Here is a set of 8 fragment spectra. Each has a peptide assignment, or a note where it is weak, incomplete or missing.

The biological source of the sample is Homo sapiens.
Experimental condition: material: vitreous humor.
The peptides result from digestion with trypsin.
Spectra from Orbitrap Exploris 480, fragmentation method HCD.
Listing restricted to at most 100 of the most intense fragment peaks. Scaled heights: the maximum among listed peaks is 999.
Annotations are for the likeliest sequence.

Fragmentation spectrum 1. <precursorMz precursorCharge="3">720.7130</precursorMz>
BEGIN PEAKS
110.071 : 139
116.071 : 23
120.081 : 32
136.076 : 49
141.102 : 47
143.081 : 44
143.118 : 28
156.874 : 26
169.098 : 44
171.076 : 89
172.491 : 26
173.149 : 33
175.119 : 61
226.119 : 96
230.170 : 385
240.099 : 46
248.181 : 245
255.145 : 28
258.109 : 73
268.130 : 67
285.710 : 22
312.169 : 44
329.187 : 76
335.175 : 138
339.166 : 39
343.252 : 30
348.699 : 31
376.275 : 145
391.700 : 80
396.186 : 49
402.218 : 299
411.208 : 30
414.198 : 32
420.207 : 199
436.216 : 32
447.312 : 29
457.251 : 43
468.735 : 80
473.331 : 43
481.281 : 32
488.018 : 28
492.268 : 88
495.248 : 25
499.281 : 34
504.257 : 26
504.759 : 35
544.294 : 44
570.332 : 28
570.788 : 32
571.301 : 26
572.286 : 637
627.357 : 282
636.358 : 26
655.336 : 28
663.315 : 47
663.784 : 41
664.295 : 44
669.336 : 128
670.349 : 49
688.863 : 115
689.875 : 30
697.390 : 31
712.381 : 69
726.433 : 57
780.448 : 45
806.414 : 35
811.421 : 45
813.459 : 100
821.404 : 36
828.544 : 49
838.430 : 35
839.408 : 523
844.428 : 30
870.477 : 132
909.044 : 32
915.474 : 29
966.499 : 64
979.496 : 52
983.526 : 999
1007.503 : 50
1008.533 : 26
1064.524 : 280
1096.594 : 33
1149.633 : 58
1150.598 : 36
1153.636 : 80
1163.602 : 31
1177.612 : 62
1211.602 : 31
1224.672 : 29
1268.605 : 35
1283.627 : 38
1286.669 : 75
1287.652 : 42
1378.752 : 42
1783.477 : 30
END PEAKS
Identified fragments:
y1 175.119
y3 329.187
y4 457.251
y5 570.332
y6 627.357
y7 726.433
y8 813.459
y9 870.477
y10 983.526
y10^2 492.268
y11 1096.594
y12 1153.636
y13 1224.672
y15 1378.752
y15^2 689.875
b2 402.218
b4 572.286
b5 669.336
b7 839.408
b9 1007.503
b10 1064.524
b11 1177.612
y2-17 255.145
y3-17 312.169
y10-17 966.499
b7-18 821.404
a4 544.294
internal PA-28 141.102
internal P(ox)G-28 143.081
internal PA 169.098
internal P(ox)G 171.076
internal GPA 226.119
internal P(ox)GS-18 240.099
internal P(ox)GS 258.109
internal P(ox)GP 268.130
internal P(ox)GPA 339.166
internal P(ox)GPAG 396.186
internal P(ox)GSVG 414.198
internal PP(ox)GPA 436.216
tag ion 230.170
Best candidate: (tmt)-GDP(ox)GPP(ox)GPAGLP(ox)GSVGLQGPR
Certainty: 75%
Not ruled out: other, probability 25%

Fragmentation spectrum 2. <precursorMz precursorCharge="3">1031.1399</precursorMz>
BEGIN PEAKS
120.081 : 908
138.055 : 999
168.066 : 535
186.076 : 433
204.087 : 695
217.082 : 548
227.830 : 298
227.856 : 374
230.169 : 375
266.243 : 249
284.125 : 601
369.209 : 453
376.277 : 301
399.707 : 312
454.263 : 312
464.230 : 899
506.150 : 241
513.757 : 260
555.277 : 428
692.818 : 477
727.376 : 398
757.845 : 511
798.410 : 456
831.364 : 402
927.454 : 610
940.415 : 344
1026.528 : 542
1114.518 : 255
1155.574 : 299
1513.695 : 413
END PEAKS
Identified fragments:
b2 454.263
b4 727.376
b5 798.410
b5^2 399.707
b6 927.454
b6^2 464.230
b7 1026.528
b7^2 513.757
b8 1155.574
b10^2 692.818
b11 1513.695
y2-18 217.082
internal PAD 284.125
internal PSLA 369.209
internal NDEM(ox) 506.150
internal PSLAAD 555.277
Imm-F 120.081
tag ion 230.169
Best candidate: (tmt)-SHC(cam)IAEVENDEM(ox)PADLPSLAADFVES
Certainty: 55%
Not ruled out: (tmt)-SHC(cam)IAEVENDEMPADLP(ox)SLAADFVES, probability 15%; (tmt)-SHC(cam)IAEVENDEMP(ox)ADLPSLAADFVES, probability 15%
The doubt is over which residue is modified.
From protein: Albumin (ALB, P02768)

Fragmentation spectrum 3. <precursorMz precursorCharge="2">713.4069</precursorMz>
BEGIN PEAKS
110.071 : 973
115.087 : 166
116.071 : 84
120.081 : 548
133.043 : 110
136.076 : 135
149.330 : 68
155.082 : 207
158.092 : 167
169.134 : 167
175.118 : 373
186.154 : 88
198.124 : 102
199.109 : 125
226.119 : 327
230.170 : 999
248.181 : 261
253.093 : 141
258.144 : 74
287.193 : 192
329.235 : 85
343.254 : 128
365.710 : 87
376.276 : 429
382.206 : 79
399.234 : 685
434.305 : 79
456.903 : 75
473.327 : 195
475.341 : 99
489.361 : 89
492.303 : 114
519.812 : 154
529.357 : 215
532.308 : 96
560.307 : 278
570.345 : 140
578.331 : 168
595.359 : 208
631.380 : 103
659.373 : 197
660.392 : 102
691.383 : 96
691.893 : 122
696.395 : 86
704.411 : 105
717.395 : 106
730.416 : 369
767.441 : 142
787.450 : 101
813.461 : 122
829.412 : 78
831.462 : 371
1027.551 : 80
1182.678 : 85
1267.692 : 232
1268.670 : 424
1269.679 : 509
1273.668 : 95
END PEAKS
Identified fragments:
y1 175.118
y3 399.234
y5 595.359
y6 696.395
y7 767.441
b1 287.193
b3 560.307
b4 659.373
b5 730.416
b6 831.462
y1-17 158.092
y3-17 382.206
y5-17 578.331
b6-18 813.461
a3 532.308
a4 631.380
p-18^2 704.411
Imm-C(cam) 133.043
tag ion 230.170
Best candidate: (tmt)-GLC(cam)VATPVQ(-nh3)LR
Certainty: 75%
Not ruled out: other, probability 25%

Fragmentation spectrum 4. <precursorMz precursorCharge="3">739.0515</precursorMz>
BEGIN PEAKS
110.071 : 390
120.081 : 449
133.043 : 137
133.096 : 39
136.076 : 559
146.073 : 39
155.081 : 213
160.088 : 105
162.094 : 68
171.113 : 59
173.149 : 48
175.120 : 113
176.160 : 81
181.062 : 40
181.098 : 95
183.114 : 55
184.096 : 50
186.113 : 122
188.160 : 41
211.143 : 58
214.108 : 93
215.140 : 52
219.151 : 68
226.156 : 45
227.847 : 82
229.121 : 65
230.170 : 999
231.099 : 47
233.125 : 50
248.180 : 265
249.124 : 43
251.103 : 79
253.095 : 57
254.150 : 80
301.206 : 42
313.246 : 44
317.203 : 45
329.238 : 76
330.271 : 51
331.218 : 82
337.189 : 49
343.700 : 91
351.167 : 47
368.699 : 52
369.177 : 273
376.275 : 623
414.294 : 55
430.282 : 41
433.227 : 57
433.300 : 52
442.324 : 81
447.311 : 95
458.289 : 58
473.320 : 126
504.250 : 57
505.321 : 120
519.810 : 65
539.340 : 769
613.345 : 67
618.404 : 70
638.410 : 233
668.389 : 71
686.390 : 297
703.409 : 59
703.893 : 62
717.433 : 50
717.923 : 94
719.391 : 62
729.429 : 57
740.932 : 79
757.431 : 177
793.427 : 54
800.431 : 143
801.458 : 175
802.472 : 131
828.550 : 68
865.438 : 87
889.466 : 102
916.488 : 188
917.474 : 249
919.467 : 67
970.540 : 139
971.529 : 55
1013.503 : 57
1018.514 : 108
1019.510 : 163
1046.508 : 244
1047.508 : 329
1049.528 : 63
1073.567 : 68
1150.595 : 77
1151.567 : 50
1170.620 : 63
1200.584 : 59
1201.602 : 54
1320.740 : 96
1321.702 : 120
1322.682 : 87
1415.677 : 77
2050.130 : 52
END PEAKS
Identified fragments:
y1 376.275
y2 539.340
y3 638.410
y4 801.458
y5 916.488
b2 458.289
b3 686.390
b3^2 343.700
b4 757.431
b5 917.474
b6 1046.508
b8 1200.584
b3-18 668.389
a2 430.282
a5 889.466
a6 1018.514
internal PGV 254.150
internal PGVD 369.177
Imm-C(cam) 133.043
Imm-Y 136.076
tag ion 230.170
Best candidate: (tmt)-LDK(succ)AC(cam)EPGVDYVYK(tmt)
Certainty: 90%
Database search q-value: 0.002 | Stretches of unproven order: L1-D2, P7-G8

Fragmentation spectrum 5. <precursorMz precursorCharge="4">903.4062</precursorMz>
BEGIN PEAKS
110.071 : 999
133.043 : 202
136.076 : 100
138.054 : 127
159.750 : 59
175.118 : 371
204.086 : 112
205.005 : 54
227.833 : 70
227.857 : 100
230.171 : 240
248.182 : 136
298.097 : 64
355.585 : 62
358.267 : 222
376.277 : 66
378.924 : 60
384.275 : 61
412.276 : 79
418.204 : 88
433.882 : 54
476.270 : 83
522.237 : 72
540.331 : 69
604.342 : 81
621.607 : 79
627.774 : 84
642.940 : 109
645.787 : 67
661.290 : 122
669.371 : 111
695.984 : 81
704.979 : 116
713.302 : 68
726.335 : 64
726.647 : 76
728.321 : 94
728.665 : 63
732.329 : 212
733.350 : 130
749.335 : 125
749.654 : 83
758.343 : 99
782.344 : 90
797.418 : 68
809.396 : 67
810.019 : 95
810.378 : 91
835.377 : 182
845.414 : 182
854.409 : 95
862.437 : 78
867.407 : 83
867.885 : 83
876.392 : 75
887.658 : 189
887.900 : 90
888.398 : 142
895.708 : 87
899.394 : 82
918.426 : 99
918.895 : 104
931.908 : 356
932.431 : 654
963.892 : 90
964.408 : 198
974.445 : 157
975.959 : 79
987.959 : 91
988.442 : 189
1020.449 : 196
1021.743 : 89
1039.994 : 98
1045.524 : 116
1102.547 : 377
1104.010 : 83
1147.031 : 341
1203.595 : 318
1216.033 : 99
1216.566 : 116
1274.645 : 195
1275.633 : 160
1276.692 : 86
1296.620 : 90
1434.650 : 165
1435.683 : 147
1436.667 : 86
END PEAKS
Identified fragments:
y1 175.118
y3 418.204
y5 661.290
y6 732.329
y7 845.414
y8 932.431
y9 1045.524
y10 1102.547
y11 1203.595
y12 1274.645
y13 1434.650
y16^2 918.426
y20^2 1147.031
b2 476.270
b3 604.342
b12^2 888.398
b13^2 963.892
b14^2 1020.449
y17-17^2 974.445
b2-64 412.276
b3-64 540.331
internal C(cam)H 298.097
Imm-H 110.071
Imm-C(cam) 133.043
tag ion 230.171
Best candidate: (tmt)-M(ox)VQEQC(cam)C(cam)HSQLEELHC(cam)ATGISLANEQDR plus a sodium ion in place of a proton (+21.982 Da), site not determined
Certainty: 90%
From protein: Fibulin-1 (FBLN1, P23142)

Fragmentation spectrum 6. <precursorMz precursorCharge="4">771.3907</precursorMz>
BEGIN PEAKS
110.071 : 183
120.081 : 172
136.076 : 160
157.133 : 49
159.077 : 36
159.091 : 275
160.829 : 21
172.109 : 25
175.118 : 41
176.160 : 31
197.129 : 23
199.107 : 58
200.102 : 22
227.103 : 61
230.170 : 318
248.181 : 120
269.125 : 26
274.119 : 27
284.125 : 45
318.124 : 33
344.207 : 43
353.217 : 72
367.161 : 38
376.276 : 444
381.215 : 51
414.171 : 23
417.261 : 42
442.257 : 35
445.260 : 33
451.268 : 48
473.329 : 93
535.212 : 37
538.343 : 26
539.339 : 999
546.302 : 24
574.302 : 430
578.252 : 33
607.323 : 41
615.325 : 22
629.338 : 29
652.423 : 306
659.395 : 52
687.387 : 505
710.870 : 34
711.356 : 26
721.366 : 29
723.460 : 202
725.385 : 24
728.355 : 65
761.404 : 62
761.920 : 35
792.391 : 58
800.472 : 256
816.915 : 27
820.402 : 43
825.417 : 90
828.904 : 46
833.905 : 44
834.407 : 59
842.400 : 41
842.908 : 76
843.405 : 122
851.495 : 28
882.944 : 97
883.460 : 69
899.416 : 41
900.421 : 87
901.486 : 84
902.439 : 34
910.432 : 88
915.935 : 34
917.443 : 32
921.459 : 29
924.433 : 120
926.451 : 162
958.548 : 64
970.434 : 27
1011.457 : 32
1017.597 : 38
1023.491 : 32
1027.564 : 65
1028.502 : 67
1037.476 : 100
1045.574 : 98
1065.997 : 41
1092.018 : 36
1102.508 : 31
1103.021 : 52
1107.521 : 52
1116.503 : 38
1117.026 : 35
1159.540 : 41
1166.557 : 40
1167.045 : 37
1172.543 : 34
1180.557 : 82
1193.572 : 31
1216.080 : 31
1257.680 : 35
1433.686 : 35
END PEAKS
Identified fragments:
y1 376.276
y2 539.339
y3 652.423
y4 723.460
y9 1257.680
y9^2 629.338
y10^2 710.870
y11^2 761.404
y12^2 825.417
y13^2 882.944
y14^2 926.451
b1 344.207
b2 445.260
b3 574.302
b4 687.387
b5 800.472
b7 958.548
b8 1045.574
y12-17^2 816.915
y14-18^2 917.443
b8-18 1027.564
a2 417.261
a3 546.302
a4 659.395
internal TG 159.077
internal QA-28 172.109
internal QA 200.102
internal SW 274.119
internal PE(na)GTQ 535.212
Imm-Y 136.076
Imm-W 159.091
tag ion 230.170
Best candidate: (tmt)-NTEILTGSWSDQTYPEGTQAIYK(tmt) with a sodium ion in place of a proton (+21.982 Da); the site is not settled
Certainty: 90%
From protein: Complement factor H (CFH, P08603)

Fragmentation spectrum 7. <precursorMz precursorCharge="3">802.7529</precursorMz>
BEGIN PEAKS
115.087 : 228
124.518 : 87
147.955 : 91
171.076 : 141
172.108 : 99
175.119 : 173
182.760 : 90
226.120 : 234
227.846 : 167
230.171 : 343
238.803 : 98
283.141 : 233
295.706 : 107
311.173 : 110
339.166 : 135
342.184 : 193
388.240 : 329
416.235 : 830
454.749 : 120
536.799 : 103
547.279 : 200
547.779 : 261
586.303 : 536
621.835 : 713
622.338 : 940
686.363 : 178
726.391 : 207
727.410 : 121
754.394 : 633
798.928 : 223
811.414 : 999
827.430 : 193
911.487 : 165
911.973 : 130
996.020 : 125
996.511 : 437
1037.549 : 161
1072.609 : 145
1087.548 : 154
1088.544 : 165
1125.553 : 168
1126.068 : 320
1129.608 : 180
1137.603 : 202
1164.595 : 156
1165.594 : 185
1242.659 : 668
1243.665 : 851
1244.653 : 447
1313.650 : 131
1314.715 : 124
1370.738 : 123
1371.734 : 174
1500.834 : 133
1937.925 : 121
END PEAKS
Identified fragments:
y1 175.119
y8 1072.609
y8^2 536.799
y9 1129.608
y10 1242.659
y10^2 621.835
y12 1370.738
y19^2 996.020
b2 416.235
b4 586.303
b6 754.394
b7 811.414
b11 1164.595
a2 388.240
internal GPA 226.120
internal GPQ 283.141
internal P(ox)GPA 339.166
tag ion 230.171
y10^2+i 622.338
b11+i 1165.594
y10+i 1243.665
y12+i 1371.734
Best candidate: (tmt)-GEP(ox)GPAGPQGAP(ox)GPAGEEGK(tmt)R
Certainty: 40%
Not ruled out: other, probability 60%

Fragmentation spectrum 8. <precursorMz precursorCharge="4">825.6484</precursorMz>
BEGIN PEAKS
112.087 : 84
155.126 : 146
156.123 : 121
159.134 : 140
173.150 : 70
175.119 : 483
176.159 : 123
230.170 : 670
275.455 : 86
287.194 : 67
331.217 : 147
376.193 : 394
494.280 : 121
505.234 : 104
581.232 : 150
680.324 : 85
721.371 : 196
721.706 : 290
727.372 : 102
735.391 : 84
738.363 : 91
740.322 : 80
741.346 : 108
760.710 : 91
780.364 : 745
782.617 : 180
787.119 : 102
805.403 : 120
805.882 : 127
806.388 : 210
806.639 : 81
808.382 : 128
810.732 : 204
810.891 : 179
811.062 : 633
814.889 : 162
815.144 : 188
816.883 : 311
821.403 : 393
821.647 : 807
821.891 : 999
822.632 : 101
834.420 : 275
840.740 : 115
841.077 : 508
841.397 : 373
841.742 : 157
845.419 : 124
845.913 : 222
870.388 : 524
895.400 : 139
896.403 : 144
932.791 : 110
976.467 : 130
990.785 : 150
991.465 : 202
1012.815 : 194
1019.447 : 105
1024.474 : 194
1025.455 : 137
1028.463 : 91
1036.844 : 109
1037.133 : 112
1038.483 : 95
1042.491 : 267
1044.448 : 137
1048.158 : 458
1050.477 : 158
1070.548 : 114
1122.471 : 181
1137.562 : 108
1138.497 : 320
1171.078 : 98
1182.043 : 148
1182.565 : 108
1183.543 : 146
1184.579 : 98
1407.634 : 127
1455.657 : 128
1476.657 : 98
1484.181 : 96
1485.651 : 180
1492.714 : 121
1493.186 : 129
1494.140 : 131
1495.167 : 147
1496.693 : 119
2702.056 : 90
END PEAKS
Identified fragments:
y1 175.119
y3 376.193
y4 505.234
y6 780.364
y7 895.400
y11^2 816.883
y16^3 810.732
b1 331.217
b2 494.280
b4 741.346
b5 870.388
b8^2 727.372
b10^2 834.420
b12^3 721.371
b15^3 840.740
b20^3 1042.491
y20-17^2 1476.657
internal K(tmt)D(na)NE 738.363
Imm-R-17 112.087
tag ion 230.170
b12^3+i 721.706
y7+i 896.403
Best candidate: (tmt)-TYC(cam)SEPEK(tmt)VDK(tmt)DNEDFQESNR + a sodium ion in place of a proton (+21.982 Da) (site open)
Certainty: 90%
From protein: Ceruloplasmin (CP, P00450)